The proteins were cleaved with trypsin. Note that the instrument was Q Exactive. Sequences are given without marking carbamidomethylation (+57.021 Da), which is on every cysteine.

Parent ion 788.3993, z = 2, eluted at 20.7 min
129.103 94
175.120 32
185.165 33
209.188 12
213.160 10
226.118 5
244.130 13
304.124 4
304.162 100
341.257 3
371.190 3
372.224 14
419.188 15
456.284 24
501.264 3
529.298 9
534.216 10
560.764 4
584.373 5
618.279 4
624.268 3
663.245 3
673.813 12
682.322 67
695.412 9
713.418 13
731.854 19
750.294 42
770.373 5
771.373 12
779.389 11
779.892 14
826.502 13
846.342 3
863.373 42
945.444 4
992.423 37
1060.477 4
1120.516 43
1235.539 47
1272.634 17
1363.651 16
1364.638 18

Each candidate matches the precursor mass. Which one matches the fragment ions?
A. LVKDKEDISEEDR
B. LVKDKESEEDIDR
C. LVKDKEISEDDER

Result: C, LVKDKEISEDDER. The number of matched b and y ions is 16 for A, 15 for B and 22 for C.

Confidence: 0.99
Matched peaks:
- y1, 175.120
- a2, 185.165
- b2, 213.160
- internal KD, 244.130
- y2, 304.162
- b3, 341.257
- internal KDK, 372.224
- y3, 419.188
- b4, 456.284
- y4, 534.216
- y9++, 560.764
- b5, 584.373
- y10++, 618.279
- y5, 663.245
- y11-NH3++, 673.813
- y11++, 682.322
- b6-H2O, 695.412
- b6, 713.418
- y12++, 731.854
- y6, 750.294
- precursor-H2O++, 779.389
- precursor-NH3++, 779.892
- b7, 826.502
- y7-NH3, 846.342
- y7, 863.373
- y8, 992.423
- y9, 1120.516
- y10, 1235.539
- b11, 1272.634
- y11, 1363.651